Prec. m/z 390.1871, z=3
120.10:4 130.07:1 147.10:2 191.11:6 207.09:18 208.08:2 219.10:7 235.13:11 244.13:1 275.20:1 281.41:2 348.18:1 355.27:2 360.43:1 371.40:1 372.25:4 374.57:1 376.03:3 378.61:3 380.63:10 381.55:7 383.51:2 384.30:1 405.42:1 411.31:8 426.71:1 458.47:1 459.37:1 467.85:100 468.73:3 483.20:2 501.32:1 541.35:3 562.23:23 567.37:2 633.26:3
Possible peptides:
1) SFLMEYHNK - 98%
Calculated monoisotopic mass: 1167.5383 Da; Mass error: +1.0 ppm; Cleavages seen: 5 of 8; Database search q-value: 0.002; Protein: Sorting nexin (CGI_10006896, K1PEW1); Protein positions: 216-224; Taxon: Magallana gigas; Observed mass: 1167.539 Da
What each peak is:
467.85 → y7^2
207.09 → a2
235.13 → b2
411.31 → y6^2
120.10 → immonium F
541.35 → y8^2
147.10 → y1
281.41 → y4^2

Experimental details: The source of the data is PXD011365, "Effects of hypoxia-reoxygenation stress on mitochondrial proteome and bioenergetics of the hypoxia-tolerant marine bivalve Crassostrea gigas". Sample source (organism): Magallana gigas. Sample conditions: material: gill mitochondria; extract: phosphoprotein-enriched mitochondrial proteins. The peptides come from proteins digested with trypsin. The fragment scans are low resolution (about ±0.5 m/z).